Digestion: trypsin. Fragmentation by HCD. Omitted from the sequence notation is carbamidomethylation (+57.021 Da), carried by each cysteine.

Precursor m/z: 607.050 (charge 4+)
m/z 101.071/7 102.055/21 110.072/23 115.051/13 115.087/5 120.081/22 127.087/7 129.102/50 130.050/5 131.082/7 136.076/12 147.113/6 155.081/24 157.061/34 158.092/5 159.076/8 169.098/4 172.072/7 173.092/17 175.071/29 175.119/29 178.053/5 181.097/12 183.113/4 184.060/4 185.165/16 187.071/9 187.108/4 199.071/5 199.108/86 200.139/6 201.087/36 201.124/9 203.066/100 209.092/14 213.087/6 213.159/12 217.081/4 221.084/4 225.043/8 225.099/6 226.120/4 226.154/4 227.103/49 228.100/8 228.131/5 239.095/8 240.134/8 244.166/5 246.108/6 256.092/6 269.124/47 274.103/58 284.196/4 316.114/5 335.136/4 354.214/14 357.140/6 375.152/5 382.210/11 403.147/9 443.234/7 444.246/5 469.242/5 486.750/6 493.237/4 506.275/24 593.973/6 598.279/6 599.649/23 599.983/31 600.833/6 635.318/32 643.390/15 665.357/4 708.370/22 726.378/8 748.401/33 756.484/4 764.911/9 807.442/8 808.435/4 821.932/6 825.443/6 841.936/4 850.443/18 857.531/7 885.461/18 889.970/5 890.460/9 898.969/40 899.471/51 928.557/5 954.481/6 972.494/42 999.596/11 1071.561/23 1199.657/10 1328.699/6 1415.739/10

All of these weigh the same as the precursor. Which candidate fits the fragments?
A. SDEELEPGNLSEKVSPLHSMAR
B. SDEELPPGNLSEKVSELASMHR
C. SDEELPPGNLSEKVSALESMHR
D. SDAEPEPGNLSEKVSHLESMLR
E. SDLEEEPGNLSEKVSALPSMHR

Answer: D
Matches (b and y ions) = 2 for A, 2 for B, 2 for C, 21 for D and 2 for E.

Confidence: 0.99
Fragment annotation:
y1	175.12
y4	506.28
y5	635.32
y6	748.40
y7	885.46
y7 2+	443.23
y8	972.49
y8 2+	486.75
y9	1071.56
y10	1199.66
y11	1328.70
y12	1415.74
y12 2+	708.37
y13 2+	764.91
y14 2+	821.93
y15 2+	850.44
y16 2+	898.97
y16 3+	599.65
b2	203.07
b3	274.10
b4	403.15
y1-NH3	158.09
y8-H2O	954.48
y15-NH3 2+	841.94
y16-H2O 2+	889.97
y16-NH3 2+	890.46
b3-H2O	256.09
a2	175.07
a3	246.11
a4	375.15
int(PG-CO)	127.09
int(PG)	155.08
int(DA-CO)	159.08
int(VS-H2O)	169.10
int(GN)	172.07
int(AE-CO)	173.09
int(LS-H2O)	183.11
int(DA)	187.07
int(VS)	187.11
int(SE-H2O)	199.07
int(EP-CO)	199.11
int(AE)	201.09
int(LS)	201.12
int(EP-H2O)	209.09
int(SE)	217.08
int(SH)	225.10
int(EP)	227.10
int(PGN)	269.12
int(DAE)	316.11
int(PGNL)	382.21
int(SEKV)	444.25
int(PGNLS)	469.24
int(PGNLSE)	598.28
imm. E	102.06
imm. H	110.07
y16 3+ M+1	599.98
y16 2+ M+1	899.47